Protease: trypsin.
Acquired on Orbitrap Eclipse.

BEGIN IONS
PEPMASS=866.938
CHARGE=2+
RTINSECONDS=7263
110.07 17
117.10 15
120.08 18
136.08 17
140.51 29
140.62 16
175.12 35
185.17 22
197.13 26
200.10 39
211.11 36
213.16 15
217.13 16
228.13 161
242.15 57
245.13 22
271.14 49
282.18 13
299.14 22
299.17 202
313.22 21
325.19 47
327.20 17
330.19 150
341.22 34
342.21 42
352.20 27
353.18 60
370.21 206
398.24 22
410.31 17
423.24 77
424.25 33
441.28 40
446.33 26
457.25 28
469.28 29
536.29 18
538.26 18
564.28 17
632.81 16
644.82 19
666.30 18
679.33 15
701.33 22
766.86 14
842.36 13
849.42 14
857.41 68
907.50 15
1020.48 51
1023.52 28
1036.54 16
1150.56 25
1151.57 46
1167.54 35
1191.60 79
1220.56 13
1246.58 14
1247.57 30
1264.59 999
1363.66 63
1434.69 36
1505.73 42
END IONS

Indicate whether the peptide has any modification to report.
None.

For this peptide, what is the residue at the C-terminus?
Arginine [R].

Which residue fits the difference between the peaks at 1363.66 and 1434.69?
The two peaks differ by 71.03; this matches alanine (A), residue mass 71.04.

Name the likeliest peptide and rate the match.
VQAAVPFYGVYDFTR (prob. 99%)

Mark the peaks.
* 120.08 = imm F
* 136.08 = imm Y
* 175.12 = y1
* 197.13 = internal VP
* 200.10 = internal QA
* 211.11 = b2-17
* 217.13 = internal PF-28
* 228.13 = b2
* 242.15 = internal AAV
* 245.13 = internal PF
* 271.14 = internal QAA
* 299.17 = b3
* 342.21 = a4
* 352.20 = b4-18
* 353.18 = b4-17
* 370.21 = b4
* 423.24 = y3
* 441.28 = a5
* 469.28 = b5
* 538.26 = y4
* 564.28 = internal PFYGV
* 632.81 = y10^2
* 701.33 = y5
* 857.41 = y7
* 1020.48 = y8
* 1167.54 = y9
* 1246.58 = y10-18
* 1247.57 = y10-17
* 1264.59 = y10
* 1363.66 = y11
* 1434.69 = y12
* 1505.73 = y13